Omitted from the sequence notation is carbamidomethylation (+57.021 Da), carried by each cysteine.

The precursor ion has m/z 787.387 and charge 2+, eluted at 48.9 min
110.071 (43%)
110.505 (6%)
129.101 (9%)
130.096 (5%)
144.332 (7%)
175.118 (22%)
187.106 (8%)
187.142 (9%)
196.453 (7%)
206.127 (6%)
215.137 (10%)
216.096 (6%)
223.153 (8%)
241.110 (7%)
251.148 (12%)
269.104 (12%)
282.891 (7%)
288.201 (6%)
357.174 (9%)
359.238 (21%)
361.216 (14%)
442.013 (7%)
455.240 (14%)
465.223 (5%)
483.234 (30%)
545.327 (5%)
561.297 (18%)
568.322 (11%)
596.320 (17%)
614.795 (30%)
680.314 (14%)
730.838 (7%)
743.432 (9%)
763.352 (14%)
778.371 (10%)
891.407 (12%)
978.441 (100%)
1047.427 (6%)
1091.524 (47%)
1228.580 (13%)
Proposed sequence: LTMHISQSDAESVR (99%)
Backbone bonds with an ion: 10 of 13; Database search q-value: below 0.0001; From protein: protein-arginine deiminase (PADI1, A0A671YIK1); Location: 216-229; Organism: Sparus aurata
Peak labels:
110.071 (43%) Imm-H
110.505 (6%) unassigned
129.101 (9%) unassigned
130.096 (5%) unassigned
144.332 (7%) unassigned
175.118 (22%) y1
187.106 (8%) int. SV
187.142 (9%) a2
196.453 (7%) unassigned
206.127 (6%) unassigned
215.137 (10%) b2
216.096 (6%) int. SQ
223.153 (8%) int. HI-CO
241.110 (7%) int. MH-CO
251.148 (12%) int. HI
269.104 (12%) int. MH
282.891 (7%) unassigned
288.201 (6%) unassigned
357.174 (9%) unassigned
359.238 (21%) unassigned
361.216 (14%) y3
442.013 (7%) unassigned
455.240 (14%) a4
465.223 (5%) b4-H2O
483.234 (30%) b4
545.327 (5%) unassigned
561.297 (18%) y5
568.322 (11%) a5
596.320 (17%) b5
614.795 (30%) y11^2+
680.314 (14%) y12^2+
730.838 (7%) y13^2+
743.432 (9%) unassigned
763.352 (14%) y7
778.371 (10%) precursor-H2O^2+
891.407 (12%) y8
978.441 (100%) y9
1047.427 (6%) unassigned
1091.524 (47%) y10
1228.580 (13%) y11

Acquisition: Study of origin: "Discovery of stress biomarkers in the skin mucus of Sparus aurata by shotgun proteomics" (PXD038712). Sample source (organism): Sparus aurata. Cleavage enzyme: trypsin. The peptides were measured on Q Exactive.